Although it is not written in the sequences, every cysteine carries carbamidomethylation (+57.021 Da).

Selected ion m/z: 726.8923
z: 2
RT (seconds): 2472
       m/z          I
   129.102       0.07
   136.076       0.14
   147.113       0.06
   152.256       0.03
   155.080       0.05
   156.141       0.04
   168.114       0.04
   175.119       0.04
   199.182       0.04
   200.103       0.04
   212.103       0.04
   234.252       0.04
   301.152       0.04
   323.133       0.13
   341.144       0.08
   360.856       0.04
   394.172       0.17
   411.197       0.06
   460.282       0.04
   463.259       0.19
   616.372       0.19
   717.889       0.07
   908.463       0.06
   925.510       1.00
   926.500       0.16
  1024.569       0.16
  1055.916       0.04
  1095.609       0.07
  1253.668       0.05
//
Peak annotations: 175.12 = y1 +R, 616.37 = y5, 925.51 = y8 +PPD, 463.26 = y8(2+), 1024.57 = y9 +V, 1095.61 = y10 +A, 1253.67 = y12 +GT, 200.10 = b2 +QA, 341.14 = b4-17, 411.20 = b5-18, 717.89 = precursor-18(2+), 301.15 = int. AGTA
Proposed peptide: QAGTAVPPDVQTLR
Reliability: fairly confident, 90%
Calculated mass: 1451.7732 Da; Error: -2.2 ppm; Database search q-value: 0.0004; Taxon: Homo sapiens; Measured neutral mass: 1451.770 Da; Order not fixed by the main ion series: Q1-A2, G3-T4, P7-D9, V10-L13

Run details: Derived from Homo sapiens. The sample: run type: fraction series; material: kidney cortex biopsy, pooled; fraction: gel slice 10. Protein cleavage by trypsin. MS/MS acquired on Q Exactive HF.